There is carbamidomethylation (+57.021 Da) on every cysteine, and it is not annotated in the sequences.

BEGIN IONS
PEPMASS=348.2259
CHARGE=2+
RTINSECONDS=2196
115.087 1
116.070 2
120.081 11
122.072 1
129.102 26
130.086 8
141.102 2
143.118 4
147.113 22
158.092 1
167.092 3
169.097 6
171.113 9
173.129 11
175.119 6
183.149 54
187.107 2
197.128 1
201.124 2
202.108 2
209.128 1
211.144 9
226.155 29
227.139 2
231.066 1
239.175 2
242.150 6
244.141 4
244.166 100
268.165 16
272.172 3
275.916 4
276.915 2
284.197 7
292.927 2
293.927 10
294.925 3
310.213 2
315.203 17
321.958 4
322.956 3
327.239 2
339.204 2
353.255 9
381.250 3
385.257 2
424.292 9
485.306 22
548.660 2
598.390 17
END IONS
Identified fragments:
  147.113 y1
  244.166 y2
  315.203 y3
  485.306 y5
  598.390 y6
  211.144 b2
  268.165 b3
  381.250 b4
  129.102 y1-H2O
  130.086 y1-NH3
  226.155 y2-H2O
  227.139 y2-NH3
  183.149 a2
  353.255 a4
  141.102 AP-CO internal
  143.118 LG-CO internal
  169.097 AP internal
  171.113 LG internal
  242.150 GLA internal
  284.197 LGL internal
  339.204 GLAP internal
Possible peptides: {"PLGLAPK": "high"}
Elemental formula: C33H58N8O8 | Intensity explained: 78% | Cleavages seen: 6 of 6 | Measured neutral mass: 694.437 Da

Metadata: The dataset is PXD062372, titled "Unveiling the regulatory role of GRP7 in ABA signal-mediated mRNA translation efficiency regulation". Organism of origin: Arabidopsis thaliana. Experimental condition: material: seedlings, 3 days old; strain: Col-0; genotype: pACTIN2::FLAG-eL18y transgenic; extract: anti-FLAG immunoprecipitate; method: in-gel digest, nanoLC-MS/MS Q Exactive. The peptides come from proteins digested with trypsin. Method used for fragmentation: HCD.